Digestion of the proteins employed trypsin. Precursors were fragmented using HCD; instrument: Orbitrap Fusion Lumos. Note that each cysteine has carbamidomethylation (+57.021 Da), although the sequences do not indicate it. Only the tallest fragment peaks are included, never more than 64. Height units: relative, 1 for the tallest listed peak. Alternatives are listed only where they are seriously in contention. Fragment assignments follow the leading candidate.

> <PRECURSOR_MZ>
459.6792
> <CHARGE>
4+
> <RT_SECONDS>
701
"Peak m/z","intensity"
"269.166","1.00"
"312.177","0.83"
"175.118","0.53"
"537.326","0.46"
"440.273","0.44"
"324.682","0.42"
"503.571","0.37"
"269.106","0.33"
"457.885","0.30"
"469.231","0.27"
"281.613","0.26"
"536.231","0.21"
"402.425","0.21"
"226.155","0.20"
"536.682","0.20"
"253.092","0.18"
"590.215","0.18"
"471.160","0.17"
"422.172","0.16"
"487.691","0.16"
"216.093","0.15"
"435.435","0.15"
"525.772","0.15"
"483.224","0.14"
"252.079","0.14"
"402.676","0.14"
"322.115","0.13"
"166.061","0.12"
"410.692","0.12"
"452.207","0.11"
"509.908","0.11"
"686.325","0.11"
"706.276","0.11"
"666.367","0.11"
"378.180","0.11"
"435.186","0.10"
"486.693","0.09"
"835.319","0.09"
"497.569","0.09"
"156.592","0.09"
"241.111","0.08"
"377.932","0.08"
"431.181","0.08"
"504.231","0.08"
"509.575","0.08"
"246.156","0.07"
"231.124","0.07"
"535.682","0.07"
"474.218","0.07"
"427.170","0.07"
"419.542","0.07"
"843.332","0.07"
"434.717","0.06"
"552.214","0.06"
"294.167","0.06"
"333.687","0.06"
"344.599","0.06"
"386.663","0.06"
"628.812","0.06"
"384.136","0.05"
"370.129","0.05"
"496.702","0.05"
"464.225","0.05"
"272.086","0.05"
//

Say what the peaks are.
y2^2+ = 156.592 | y1 = 175.118 | internal PK = 226.155 | a2 = 241.111 | internal HD = 253.092 | b2 = 269.106 | y4^2+ = 269.166 | y2-H2O = 294.167 | y2 = 312.177 | y5-H2O^2+ = 324.682 | y5^2+ = 333.687 | b5^2+ = 344.599 | b3 = 384.136 | y7^2+ = 434.717 | precursor-H3PO4^4+ = 435.186 | precursor-H3PO4^4+ 13C = 435.435 | y3 = 440.273 | y8-H3PO4^2+ = 469.231 | y9-H3PO4^2+ = 525.772 | b9-H3PO4^2+ = 536.682 | y4 = 537.326 | b5-H3PO4 = 590.215 | y5 = 666.367

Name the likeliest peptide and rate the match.
  MHDS[+79.9663]HLS[+79.9663]SDEPKHR [0.85]
  MHDS[+79.9663]HLSS[+79.9663]DEPKHR [0.15]

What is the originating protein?
Excitatory amino acid transporter 2 (Slc1a2, P43006), residues 18 to 31.

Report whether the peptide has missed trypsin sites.
The number of missed sites is 1: after K12.